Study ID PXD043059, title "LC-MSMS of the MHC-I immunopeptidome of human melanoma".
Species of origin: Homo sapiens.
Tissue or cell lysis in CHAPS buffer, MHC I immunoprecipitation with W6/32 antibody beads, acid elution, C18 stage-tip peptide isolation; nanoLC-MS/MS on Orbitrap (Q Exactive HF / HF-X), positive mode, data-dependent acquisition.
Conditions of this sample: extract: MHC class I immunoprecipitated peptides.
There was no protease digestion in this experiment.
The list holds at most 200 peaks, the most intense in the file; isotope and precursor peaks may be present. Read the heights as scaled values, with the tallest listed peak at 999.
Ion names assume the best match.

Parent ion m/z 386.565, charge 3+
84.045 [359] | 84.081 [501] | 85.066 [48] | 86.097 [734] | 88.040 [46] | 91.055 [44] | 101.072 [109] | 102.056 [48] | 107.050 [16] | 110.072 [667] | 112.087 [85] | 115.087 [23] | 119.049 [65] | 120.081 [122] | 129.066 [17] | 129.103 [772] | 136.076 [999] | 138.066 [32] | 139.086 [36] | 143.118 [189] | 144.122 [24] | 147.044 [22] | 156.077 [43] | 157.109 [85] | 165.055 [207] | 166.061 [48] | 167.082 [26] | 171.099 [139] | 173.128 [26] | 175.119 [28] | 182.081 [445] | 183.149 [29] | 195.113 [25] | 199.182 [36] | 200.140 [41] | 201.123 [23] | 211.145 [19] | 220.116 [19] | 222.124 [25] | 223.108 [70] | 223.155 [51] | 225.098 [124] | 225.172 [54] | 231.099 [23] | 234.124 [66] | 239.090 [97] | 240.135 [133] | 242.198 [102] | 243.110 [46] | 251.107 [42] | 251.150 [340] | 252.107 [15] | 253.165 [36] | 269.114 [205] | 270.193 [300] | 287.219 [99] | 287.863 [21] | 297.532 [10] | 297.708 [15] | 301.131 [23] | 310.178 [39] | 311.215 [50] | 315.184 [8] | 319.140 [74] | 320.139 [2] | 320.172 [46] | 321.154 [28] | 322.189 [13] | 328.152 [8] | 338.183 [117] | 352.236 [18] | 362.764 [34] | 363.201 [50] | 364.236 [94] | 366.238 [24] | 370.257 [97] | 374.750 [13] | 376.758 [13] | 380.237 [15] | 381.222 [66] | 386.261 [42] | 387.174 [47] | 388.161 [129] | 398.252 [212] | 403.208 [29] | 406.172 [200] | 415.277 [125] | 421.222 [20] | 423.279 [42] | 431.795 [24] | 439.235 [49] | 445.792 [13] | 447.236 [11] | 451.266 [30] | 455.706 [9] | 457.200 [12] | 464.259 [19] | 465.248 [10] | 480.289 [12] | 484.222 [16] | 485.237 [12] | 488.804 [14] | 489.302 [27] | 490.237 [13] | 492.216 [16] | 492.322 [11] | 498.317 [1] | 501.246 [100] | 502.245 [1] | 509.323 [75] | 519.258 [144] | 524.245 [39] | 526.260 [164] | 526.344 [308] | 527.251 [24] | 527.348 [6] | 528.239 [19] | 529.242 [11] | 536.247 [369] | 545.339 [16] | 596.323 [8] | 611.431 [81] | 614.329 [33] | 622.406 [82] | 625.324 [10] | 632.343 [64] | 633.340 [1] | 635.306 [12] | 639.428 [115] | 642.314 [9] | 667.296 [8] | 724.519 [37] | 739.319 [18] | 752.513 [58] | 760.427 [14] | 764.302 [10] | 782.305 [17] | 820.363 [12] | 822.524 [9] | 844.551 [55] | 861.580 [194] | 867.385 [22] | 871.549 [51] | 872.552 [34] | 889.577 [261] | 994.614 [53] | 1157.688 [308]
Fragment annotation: 182.081 [y(1)]; 269.114 [y(2)]; 406.172 [y(3)]; 519.258 [y(4)]; 632.343 [y(5)]; 760.427 [y(6)]; 270.193 [b(2)]; 398.252 [b(3)]; 526.344 [b(4)]; 639.428 [b(5)]; 752.513 [b(6)]; 376.758 [b(6)++]; 889.577 [b(7)]; 488.804 [b(8)++]; 251.107 [y(2)-H2O]; 388.161 [y(3)-H2O]; 501.246 [y(4)-H2O]; 614.329 [y(5)-H2O]; 253.165 [b(2)-NH3]; 380.237 [b(3)-H2O]; 381.222 [b(3)-NH3]; 509.323 [b(4)-NH3]; 622.406 [b(5)-NH3]; 311.215 [b(5)-H2O++]; 480.289 [b(8)-NH3++]; 242.198 [a(2)]; 370.257 [a(3)]; 724.519 [a(6)]; 861.580 [a(7)]; 1157.688 [precursor]; 223.155 [internal-LH-CO]; 225.098 [internal-HS]; 251.150 [internal-LH]; 320.172 [internal-LHS-H2O]; 338.183 [internal-LHS]; 364.236 [internal-ILH]; 451.266 [internal-ILHS]; 84.045 [Q-NH3 immonium]; 84.081 [K-NH3 immonium]; 86.097 [L/I immonium]; 101.072 [Q immonium]; 110.072 [H immonium]; 112.087 [R-NH3 immonium]; 136.076 [Y immonium]; 252.107 [y(2)-H2O iso1]; 502.245 [y(4)-H2O iso1]; 527.348 [b(4) iso1]
Peptide candidates: {"RLQKILHSY": 0.99}
Elemental formula: C53H88N16O13; Calculated monoisotopic mass: 1156.6717 Da; Protein match: 5-cytosine rRNA methyltransferase NSUN4 (NSUN4, Q96CB9); Taxon: Homo sapiens